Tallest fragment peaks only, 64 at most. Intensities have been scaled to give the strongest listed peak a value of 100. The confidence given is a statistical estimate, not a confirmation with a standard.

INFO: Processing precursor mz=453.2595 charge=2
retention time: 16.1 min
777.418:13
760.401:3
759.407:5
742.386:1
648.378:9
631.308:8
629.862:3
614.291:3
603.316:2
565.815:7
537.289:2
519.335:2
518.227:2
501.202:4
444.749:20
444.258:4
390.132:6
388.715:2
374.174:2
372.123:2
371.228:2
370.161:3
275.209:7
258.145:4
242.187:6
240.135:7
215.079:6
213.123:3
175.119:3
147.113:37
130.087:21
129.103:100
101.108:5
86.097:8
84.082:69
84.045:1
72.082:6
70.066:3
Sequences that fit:
1) KEEMLKK 99%
Elemental formula: C39H72N10O12S
Mass error: -0.8 ppm
Explained intensity: 90%
Backbone bonds with an ion: 6 of 6
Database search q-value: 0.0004
Observed mass: 904.504 Da
Stretches of unproven order: none
Fragment matches: E-H2O immonium at 84.045, K-NH3 immonium at 84.082, L/I immonium at 86.097, a1 at 101.108, y1-H2O at 129.103, y1-NH3 at 130.087, y1 at 147.113, b2-H2O at 240.135, internal LK at 242.187, b2 at 258.145, y2 at 275.209, b3-NH3 at 370.161, internal EEM-H2O at 372.123, internal EML at 374.174, internal EEM at 390.132, precursor-H2O 2+ at 444.258, precursor-NH3 2+ at 444.749, b4-NH3 at 501.202, b4 at 518.227, y4 at 519.335, a5 at 603.316, b5-NH3 at 614.291, b5 at 631.308, y5 at 648.378, b6-NH3 at 742.386, b6 at 759.407, y6-NH3 at 760.401, y6 at 777.418

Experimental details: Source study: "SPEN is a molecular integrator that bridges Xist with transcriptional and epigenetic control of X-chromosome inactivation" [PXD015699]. Sample species: Mus musculus. Experimental condition: material: nuclear extract; extract: GFP-trap immunoprecipitate. For digestion, trypsin was used. Acquisition: HCD on Q Exactive HF-X.